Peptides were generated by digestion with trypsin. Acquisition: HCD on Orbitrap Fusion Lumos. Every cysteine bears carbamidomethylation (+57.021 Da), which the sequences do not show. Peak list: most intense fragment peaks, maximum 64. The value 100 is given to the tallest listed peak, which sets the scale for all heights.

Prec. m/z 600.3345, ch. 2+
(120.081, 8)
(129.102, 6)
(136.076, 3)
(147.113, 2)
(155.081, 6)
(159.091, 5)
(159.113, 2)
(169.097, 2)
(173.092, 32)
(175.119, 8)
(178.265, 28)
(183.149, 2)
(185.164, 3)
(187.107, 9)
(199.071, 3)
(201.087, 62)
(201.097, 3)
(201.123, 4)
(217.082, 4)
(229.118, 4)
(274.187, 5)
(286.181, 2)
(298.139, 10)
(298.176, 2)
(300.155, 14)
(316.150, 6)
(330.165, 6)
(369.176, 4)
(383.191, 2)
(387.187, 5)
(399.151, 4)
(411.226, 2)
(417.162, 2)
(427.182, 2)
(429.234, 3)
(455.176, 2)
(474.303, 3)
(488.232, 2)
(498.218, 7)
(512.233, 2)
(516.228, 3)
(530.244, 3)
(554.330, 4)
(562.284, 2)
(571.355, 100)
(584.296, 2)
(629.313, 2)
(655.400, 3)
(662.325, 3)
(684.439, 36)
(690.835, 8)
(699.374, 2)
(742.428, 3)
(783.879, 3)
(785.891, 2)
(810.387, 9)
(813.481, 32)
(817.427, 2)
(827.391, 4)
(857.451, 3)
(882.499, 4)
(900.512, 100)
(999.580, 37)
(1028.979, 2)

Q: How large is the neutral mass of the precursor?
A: With 1.00728 as the proton mass, (m/z − 1.00728) × 2 = 1198.654 Da.

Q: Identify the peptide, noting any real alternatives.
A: AEVSELPSIVR
Conf.: 0.99

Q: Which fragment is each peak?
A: VS-CO internal at 159.11 | VS-H2O internal at 169.10 | a2 at 173.09 | y1 at 175.12 | VS internal at 187.11 | SE-H2O internal at 199.07 | b2 at 201.09 | SI internal at 201.12 | SE internal at 217.08 | EV internal at 229.12 | y2 at 274.19 | y5++ at 286.18 | EVS-H2O internal at 298.14 | LPS internal at 298.18 | b3 at 300.16 | EVS internal at 316.15 | SEL internal at 330.17 | b4-H2O at 369.18 | b4 at 387.19 | VSEL internal at 429.23 | y4 at 474.30 | a5 at 488.23 | b5-H2O at 498.22 | b5 at 516.23 | y5-NH3 at 554.33 | y5 at 571.36 | b6 at 629.31 | y6 at 684.44 | y7 at 813.48 | y8-H2O at 882.50 | y8 at 900.51 | y9 at 999.58

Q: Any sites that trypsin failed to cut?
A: Missed cleavages: none.

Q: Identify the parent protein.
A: Glycine--tRNA ligase (GARS1, A0A096NXT2, Papio anubis), residues 696 to 706.

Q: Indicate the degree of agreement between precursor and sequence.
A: The deviation from the calculated m/z of 600.3352 is -1.1 ppm.

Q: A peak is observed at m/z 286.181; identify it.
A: The ion y5++ accounts for m/z 286.181: the last 5 residues (PSIVR), charge 2+.